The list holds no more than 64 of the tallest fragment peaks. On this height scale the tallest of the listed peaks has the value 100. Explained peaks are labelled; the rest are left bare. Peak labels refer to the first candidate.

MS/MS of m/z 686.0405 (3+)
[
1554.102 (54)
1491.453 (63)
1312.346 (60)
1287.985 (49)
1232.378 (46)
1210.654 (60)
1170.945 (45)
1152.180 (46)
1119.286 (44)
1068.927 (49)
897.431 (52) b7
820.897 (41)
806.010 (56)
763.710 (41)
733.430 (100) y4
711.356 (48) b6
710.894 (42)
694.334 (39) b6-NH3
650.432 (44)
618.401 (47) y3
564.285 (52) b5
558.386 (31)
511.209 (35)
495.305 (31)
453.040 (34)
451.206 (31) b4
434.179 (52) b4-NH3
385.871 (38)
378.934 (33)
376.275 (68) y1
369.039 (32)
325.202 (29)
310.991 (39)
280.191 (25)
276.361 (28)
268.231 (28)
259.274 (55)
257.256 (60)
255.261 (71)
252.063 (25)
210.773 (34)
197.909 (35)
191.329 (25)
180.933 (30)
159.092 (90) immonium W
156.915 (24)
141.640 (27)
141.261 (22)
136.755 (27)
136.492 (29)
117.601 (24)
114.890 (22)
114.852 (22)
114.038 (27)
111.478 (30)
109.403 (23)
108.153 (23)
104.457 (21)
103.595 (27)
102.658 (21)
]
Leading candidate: QGQHLFWVLDVDELK[TMT6plex], 99%
Formula: C93[13C]4H147N22[15N]O26 | Mass error: +0.2 ppm | Share of listed intensity explained: 24% | Cleavages seen: 7 of 14 | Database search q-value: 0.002 | Source protein: C-type lectin domain-containing protein (MGAL_10B057134, A0A8B6GLI0) | Position in protein: 67-81 | Protein's organism: Mytilus galloprovincialis

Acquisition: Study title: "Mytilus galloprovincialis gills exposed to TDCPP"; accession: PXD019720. The sample was taken from Mytilus galloprovincialis. Recorded for this sample: run type: fraction series; material: gills; mixed conditions: control, solvent control (acetone) and TDCPP 10 µg/L at 7 and 28 days; extract: high pH reversed-phase peptide fraction; fraction: fraction 4. Protease used: trypsin. MS instrument: LTQ Orbitrap Elite.